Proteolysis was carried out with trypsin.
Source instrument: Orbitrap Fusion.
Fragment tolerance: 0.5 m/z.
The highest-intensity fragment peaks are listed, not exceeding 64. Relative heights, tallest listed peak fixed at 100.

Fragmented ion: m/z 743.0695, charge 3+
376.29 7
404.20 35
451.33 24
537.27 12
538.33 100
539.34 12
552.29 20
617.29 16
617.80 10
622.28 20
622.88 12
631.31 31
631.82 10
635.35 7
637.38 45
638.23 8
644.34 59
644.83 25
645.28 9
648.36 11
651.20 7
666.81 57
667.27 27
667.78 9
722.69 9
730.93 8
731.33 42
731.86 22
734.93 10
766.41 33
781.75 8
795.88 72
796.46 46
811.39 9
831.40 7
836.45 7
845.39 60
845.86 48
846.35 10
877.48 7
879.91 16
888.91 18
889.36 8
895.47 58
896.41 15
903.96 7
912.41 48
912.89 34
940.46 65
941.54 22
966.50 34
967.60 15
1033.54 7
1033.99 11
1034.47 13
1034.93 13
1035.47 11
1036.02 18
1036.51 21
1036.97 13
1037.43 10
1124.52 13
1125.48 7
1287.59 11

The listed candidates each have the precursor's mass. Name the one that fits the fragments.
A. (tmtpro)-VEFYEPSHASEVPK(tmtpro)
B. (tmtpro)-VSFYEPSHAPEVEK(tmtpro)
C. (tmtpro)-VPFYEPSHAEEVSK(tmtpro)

C.

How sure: high
Assignments: 538.33 = y_2, 795.88 = b_11++, 940.46 = b_5, 845.39 = b_12++, 644.34 = y_9++, 895.47 = y_5, 666.81 = b_9++, 912.41 = y_13++, 637.38 = y_3, 731.33 = b_10++, 404.20 = b_1, 966.50 = y_6, 766.41 = y_4, 631.31 = b_8++, 451.33 = y_1, 941.54 = b_5 iso1, 622.28 = b_8-H2O++, 552.29 = y_7++, 888.91 = b_13++, 879.91 = b_13-H2O++, 967.60 = y_6 iso1, 896.41 = y_5 iso1, 1124.52 = b_7, 539.34 = y_2 iso1, 1287.59 = y_9, 648.36 = b_3, 811.39 = b_4, 638.23 = y_3 iso1, 376.29 = a_1, 877.48 = y_5-H2O, 836.45 = b_12-H2O++, 635.35 = y_9-H2O++, 1125.48 = b_7 iso1